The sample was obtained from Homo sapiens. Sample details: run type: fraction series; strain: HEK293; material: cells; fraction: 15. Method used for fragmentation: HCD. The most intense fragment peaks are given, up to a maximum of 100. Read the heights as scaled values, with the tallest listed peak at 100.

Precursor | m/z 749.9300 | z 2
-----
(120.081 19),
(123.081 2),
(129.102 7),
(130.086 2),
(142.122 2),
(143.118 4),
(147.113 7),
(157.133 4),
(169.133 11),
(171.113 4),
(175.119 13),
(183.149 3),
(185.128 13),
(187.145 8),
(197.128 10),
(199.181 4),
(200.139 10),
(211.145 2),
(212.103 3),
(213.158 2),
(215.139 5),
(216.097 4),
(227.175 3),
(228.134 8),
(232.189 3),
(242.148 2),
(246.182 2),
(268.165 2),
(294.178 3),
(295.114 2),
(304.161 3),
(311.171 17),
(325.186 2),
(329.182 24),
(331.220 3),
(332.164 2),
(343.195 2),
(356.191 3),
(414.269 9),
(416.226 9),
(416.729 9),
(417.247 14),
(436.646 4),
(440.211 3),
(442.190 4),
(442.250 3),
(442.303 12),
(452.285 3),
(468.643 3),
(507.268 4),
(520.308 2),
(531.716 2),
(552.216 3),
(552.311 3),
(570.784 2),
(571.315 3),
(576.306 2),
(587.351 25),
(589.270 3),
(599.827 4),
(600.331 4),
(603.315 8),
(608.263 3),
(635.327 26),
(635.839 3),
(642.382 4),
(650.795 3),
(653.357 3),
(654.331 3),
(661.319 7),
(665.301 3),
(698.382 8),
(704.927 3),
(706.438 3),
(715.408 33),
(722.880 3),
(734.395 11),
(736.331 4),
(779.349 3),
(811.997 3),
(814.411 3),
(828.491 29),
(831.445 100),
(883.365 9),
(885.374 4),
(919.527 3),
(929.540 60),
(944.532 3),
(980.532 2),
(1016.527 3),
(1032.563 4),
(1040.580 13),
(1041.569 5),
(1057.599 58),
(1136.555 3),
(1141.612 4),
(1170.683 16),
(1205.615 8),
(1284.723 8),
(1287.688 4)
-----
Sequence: LTNLQTIQGILER
Confidence: 99%
PTMs: none | Chemical formula: C65H115N19O21 | Error: -4.0 ppm | Intensity explained: 48% | Bond coverage: 10 of 12 | Source protein: Nucleoprotein TPR (TPR, P12270) | Location: 816-828 | Organism: Homo sapiens | Order taken from the database: L1-T2, G9-I10
What each peak is:
y1	175.119
y2	304.161
y3	417.247
y5	587.351
y6	715.408
y7	828.491
y8	929.540
y9	1057.599
y10	1170.683
y11	1284.723
b2	215.139
b3	329.182
y6-NH3	698.382
y9-NH3	1040.580
b2-H2O	197.128
b3-H2O	311.171
b5-H2O	552.311
b6-H2O	653.357
a2	187.145
internal GI-CO	143.118
internal GI	171.113
internal IL-CO	199.181
internal NL-CO	200.139
internal TN	216.097
internal IL	227.175
internal NL	228.134
internal LQ	242.148
internal LQT-H2O	325.186
internal LQT	343.195
internal NLQ	356.191